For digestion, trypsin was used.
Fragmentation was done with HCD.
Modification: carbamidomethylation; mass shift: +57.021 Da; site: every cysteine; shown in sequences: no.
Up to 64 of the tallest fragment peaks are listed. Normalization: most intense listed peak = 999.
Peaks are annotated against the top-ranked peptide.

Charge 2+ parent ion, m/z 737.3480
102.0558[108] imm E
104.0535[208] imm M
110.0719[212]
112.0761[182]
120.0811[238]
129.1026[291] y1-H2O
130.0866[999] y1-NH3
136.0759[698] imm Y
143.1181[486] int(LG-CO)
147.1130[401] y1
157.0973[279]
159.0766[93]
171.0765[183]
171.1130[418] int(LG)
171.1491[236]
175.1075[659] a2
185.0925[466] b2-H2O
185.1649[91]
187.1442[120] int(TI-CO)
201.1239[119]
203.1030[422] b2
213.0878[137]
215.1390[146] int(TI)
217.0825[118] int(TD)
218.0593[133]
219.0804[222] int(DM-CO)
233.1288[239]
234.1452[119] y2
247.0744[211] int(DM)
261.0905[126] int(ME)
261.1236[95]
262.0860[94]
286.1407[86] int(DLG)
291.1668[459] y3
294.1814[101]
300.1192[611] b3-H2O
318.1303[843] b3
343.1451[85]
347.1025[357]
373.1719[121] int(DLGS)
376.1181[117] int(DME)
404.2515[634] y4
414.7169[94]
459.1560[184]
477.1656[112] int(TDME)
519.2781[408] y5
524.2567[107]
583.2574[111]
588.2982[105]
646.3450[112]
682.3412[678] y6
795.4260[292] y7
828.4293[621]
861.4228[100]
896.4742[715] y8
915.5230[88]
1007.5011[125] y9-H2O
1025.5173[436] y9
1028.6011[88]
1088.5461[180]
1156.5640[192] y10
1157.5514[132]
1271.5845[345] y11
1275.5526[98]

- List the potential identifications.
  1. TTDMETIYDLGSK (confidence 0.99)

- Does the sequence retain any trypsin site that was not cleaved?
  Missed cleavages: none.